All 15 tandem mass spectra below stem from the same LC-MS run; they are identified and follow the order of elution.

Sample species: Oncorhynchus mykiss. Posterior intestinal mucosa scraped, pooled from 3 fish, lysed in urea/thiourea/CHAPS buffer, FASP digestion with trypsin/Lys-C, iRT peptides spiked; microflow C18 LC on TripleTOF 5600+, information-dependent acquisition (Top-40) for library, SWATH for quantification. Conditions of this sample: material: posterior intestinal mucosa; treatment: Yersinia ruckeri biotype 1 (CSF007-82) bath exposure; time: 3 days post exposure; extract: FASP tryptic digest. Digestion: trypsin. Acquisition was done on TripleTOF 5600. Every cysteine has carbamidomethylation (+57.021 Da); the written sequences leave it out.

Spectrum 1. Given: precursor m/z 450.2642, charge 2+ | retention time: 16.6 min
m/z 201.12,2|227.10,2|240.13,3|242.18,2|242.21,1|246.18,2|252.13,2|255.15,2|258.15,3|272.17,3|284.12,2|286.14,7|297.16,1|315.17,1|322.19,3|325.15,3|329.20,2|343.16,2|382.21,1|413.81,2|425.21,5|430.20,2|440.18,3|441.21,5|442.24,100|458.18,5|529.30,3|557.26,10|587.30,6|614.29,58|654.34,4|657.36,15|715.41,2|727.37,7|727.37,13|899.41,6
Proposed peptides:
1. KEIPADVK, probability 0.85
Backbone bonds with an ion: 3 of 7 | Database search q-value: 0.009
Ion assignments:
b2-H2O	240.13
y2	246.18
b2	258.15
y5	529.30
b6	654.34

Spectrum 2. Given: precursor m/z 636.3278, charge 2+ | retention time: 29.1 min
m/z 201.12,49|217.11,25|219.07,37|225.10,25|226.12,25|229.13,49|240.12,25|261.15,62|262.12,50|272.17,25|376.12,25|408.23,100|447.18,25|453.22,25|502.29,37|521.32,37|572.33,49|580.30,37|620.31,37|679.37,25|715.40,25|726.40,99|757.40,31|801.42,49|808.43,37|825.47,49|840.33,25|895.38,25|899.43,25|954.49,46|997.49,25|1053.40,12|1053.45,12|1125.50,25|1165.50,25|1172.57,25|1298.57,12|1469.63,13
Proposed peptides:
1. VSMEVSHNIQK, probability 0.95
2. VSMEVSHNLQK, probability 0.05
Backbone bonds with an ion: 6 of 10 | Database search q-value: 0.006
Ion assignments, taking the likeliest candidate:
y4	502.29
y6	726.40
y7-NH3	808.43
y7	825.47
y8	954.49
b9	997.49
y10	1172.57

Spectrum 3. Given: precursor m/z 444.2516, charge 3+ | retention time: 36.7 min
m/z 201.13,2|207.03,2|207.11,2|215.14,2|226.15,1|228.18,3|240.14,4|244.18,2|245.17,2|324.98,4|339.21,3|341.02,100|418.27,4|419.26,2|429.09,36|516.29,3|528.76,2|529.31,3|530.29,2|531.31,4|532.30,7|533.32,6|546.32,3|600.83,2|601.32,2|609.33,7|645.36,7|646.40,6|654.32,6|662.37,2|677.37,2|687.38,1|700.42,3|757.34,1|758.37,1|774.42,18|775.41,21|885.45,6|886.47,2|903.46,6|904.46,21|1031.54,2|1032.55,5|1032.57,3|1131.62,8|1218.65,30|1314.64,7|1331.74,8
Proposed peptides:
1. ISVKEPMQTGIK, probability 0.90
Backbone bonds with an ion: 7 of 11 | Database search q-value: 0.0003
Ion assignments:
y4	418.27
y9++	516.29
y5-NH3	529.31
y5	546.32
y11-NH3++	600.83
y11++	609.33
y6	677.37
y7	774.42
y8-H2O	885.45
y8	903.46
y9	1031.54

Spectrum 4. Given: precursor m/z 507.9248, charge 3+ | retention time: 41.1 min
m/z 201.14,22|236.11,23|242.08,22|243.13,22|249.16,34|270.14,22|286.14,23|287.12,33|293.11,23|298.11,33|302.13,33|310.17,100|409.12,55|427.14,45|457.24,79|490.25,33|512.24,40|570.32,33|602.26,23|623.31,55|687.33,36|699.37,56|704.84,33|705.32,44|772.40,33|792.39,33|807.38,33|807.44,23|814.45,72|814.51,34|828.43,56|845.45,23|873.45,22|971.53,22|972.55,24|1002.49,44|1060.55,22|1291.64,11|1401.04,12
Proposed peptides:
1. LYDKETGLYEYK, probability 0.90
Backbone bonds with an ion: 6 of 11 | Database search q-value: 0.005
Ion assignments:
a2	249.16
y2	310.17
y10++	623.31
y11++	704.84
y6	772.40
y7	873.45
y8	1002.49

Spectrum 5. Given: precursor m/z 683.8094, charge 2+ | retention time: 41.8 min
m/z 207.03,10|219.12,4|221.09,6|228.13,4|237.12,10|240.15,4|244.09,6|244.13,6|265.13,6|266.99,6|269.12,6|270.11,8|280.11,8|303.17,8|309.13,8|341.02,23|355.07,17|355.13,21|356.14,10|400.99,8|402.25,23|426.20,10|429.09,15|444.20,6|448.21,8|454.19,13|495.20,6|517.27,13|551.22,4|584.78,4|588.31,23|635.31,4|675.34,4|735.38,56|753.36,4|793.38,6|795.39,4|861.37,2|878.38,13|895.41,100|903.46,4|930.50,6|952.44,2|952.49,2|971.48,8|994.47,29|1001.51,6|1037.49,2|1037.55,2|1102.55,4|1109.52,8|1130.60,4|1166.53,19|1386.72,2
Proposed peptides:
1. EAGDVCFADVQR, probability 0.99
Backbone bonds with an ion: 9 of 11 | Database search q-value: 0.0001
Ion assignments:
int VQ	228.13
y2	303.17
b4-H2O	355.13
y3	402.25
y7++	448.21
b5-H2O	454.19
y4	517.27
y5	588.31
y6	735.38
y7-NH3	878.38
y7	895.41
y8	994.47
y9	1109.52
y10	1166.53

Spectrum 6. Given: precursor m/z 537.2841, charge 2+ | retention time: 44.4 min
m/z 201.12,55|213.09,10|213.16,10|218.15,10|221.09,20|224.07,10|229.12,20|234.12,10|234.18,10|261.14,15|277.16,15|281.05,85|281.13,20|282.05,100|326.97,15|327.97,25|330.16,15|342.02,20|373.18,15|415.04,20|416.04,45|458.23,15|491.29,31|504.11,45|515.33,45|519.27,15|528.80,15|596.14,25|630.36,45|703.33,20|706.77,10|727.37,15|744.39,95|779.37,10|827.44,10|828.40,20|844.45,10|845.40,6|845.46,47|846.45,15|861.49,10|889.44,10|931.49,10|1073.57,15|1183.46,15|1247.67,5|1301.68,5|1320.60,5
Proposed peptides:
1. DLTNDGGLLR, probability 0.90
Backbone bonds with an ion: 4 of 9 | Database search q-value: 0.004
Ion assignments:
a2	201.12
b2	229.12
b3	330.16
y5	515.33
y6	630.36
y7-NH3	727.37
y7	744.39
y8-H2O	827.44
y8	845.46

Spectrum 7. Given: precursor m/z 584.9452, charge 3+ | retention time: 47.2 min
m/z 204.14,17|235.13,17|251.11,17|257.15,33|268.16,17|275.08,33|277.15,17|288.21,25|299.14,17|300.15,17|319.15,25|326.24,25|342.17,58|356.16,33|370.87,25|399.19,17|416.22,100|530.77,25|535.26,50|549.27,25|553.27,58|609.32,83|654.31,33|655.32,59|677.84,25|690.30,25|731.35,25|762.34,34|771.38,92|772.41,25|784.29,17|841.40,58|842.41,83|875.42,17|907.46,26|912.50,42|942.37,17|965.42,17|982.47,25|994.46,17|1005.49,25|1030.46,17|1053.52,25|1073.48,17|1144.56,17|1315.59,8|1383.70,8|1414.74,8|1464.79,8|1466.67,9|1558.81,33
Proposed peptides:
1. GHFGPINCVAFHPDGK, probability 0.90
Backbone bonds with an ion: 8 of 15 | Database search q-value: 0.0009
Ion assignments:
y2	204.14
y6-NH3++	342.17
y4-NH3	399.19
y4	416.22
y5-H2O	535.26
y5	553.27
b6	609.32
y12++	677.84
y7	771.38
b9-NH3	965.42
b9	982.47
y9	1030.46
b10	1053.52

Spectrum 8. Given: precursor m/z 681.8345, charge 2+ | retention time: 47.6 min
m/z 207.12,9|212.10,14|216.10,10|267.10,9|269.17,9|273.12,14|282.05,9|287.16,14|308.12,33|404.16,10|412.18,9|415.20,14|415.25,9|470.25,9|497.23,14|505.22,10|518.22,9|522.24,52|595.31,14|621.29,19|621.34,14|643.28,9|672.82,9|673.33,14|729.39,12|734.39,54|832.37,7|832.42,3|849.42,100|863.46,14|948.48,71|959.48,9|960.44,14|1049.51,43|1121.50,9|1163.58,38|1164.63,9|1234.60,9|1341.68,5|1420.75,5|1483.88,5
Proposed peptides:
1. GAANTVDIVTMDR, probability 0.99
Backbone bonds with an ion: 7 of 12 | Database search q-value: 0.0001
Ion assignments:
y2-NH3	273.12
y3-NH3	404.16
b6-NH3	497.23
y4	522.24
prec-H2O++	672.82
prec-NH3++	673.33
y6	734.39
y7	849.42
y8	948.48
y9	1049.51
y10	1163.58
y11	1234.60

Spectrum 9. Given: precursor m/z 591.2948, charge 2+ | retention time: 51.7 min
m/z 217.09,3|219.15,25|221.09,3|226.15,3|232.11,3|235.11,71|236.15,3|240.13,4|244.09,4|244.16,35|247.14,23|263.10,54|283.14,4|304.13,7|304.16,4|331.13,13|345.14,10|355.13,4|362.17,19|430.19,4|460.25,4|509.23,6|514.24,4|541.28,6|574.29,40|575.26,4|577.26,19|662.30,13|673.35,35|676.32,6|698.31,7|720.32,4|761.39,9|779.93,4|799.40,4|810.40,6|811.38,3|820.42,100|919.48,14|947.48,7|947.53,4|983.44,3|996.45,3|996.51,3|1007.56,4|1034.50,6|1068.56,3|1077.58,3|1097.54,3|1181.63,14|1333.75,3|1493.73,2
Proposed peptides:
1. DFVFVSQDPK, probability 0.99
Backbone bonds with an ion: 5 of 9 | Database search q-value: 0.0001
Ion assignments:
int FV-CO	219.15
a2	235.11
int QD	244.09
y2	244.16
int FV	247.14
b2	263.10
int SQD	331.13
b3	362.17
y8++	460.25
b4	509.23
y5	574.29
y6	673.35
y7	820.42
y8	919.48

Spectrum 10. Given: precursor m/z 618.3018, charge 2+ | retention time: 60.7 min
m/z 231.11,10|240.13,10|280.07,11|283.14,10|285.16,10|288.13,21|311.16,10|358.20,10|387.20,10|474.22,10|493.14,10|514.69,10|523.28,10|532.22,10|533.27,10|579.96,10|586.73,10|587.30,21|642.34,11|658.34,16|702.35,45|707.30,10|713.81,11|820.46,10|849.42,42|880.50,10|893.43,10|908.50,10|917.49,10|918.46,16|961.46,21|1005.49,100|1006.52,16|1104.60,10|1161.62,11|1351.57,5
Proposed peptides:
1. MVGVFDISPDR, probability 0.90
Backbone bonds with an ion: 6 of 10 | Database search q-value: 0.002
Ion assignments:
b2	231.11
y5-H2O++	285.16
b3	288.13
y3	387.20
y4	474.22
y5	587.30
y6	702.35
b8	849.42
y9	1005.49

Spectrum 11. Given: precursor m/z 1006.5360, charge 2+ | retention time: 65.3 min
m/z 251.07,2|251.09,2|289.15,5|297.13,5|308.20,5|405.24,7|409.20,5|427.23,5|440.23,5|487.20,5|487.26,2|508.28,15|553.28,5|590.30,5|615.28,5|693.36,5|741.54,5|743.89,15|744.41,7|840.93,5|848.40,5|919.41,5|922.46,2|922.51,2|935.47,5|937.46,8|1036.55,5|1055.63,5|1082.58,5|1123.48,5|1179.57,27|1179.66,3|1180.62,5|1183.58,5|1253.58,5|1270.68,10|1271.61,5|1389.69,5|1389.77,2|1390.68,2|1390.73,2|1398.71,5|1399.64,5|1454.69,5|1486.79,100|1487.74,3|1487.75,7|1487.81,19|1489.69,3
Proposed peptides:
1. LDPTVPPIPFNQQVYQR, probability 0.90
Backbone bonds with an ion: 5 of 16 | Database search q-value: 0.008
Ion assignments:
b4-H2O	409.20
b5-H2O	508.28
y9++	590.30
int PFNQQ	615.28
y5	693.36
y12++	743.89
y7	935.47
y9	1179.57
y11	1389.69
y12	1486.79

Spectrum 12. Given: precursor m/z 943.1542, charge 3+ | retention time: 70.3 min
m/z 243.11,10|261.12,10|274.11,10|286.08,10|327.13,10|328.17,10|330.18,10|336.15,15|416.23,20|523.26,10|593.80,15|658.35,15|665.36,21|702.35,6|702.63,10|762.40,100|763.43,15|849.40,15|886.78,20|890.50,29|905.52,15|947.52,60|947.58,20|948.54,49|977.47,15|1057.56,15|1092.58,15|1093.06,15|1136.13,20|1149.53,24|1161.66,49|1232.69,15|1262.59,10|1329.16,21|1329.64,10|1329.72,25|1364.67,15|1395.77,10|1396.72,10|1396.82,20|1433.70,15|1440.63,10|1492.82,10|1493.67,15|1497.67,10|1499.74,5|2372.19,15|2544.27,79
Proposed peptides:
1. VALGDTSAIFRGEDYATLGKPTFLER, probability 0.90
Backbone bonds with an ion: 12 of 25 | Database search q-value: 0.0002
Ion assignments:
int YAT	336.15
y5	665.36
y6	762.40
y7	890.50
y8	947.52
y19++	1092.58
y10	1161.66
y11	1232.69
y24++	1329.16
y25++	1364.67
y12	1395.77
y21	2372.19
y23	2544.27

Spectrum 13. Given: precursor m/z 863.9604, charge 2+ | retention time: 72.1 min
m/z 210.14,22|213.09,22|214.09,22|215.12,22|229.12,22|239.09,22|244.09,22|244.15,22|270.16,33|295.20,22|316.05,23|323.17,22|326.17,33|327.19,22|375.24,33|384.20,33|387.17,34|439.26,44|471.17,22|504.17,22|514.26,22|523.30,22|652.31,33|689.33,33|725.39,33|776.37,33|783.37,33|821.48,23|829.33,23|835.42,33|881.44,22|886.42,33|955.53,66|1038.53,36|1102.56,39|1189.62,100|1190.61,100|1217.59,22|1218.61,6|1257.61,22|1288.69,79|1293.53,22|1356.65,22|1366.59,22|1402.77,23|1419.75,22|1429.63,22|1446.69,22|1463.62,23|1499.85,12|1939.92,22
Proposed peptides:
1. LPDIVSFGTWHVVTR, probability 0.90
Backbone bonds with an ion: 5 of 14 | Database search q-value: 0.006
Ion assignments:
b3	326.17
y3	375.24
b4	439.26
y9	1102.56
y10	1189.62
y11	1288.69

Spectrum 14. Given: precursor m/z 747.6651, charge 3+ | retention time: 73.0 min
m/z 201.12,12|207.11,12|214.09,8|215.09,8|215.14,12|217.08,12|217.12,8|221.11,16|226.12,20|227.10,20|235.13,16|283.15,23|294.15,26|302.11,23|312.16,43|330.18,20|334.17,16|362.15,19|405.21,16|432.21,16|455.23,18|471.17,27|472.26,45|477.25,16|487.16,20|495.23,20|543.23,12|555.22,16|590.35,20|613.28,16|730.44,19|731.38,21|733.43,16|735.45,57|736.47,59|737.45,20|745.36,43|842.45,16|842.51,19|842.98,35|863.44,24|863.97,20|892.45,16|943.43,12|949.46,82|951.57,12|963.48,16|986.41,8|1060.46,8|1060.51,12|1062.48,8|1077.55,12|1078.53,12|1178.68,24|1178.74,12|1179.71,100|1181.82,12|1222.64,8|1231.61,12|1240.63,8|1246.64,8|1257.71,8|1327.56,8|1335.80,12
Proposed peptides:
1. YCYFVYNGPQGFSWPEAR, probability 0.90
Backbone bonds with an ion: 6 of 17 | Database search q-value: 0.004
Ion assignments:
y4-NH3	455.23
y4	472.26
b3	487.16
y6	745.36
y7	892.45
y8	949.46
y9-NH3	1060.51
y11	1231.61

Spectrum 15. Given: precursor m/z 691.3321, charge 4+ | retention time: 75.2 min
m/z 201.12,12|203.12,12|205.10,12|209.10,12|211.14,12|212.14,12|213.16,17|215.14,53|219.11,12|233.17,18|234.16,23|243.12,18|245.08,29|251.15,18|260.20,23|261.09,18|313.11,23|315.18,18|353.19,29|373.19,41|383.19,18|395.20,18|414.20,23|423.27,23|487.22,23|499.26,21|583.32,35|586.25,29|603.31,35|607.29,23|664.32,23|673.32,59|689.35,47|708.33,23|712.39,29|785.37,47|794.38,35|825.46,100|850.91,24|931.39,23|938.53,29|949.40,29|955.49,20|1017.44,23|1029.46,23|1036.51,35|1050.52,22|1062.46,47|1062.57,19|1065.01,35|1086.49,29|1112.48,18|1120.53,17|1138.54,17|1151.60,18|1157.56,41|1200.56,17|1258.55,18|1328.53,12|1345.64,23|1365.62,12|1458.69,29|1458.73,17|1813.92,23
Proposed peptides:
1. GVDNTFADELIELSTAMEHHEYIK, probability 0.90
Backbone bonds with an ion: 11 of 23 | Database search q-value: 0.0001
Ion assignments:
y2	260.20
b5	487.22
y11++	673.32
y5	689.35
y13-H2O++	785.37
y13++	794.38
y14++	850.91
b9-H2O	931.39
b9	949.40
b10	1062.46
y18++	1065.01
y8	1086.49
y19++	1138.54
y9	1157.56
y11	1345.64
y12	1458.69
y15	1813.92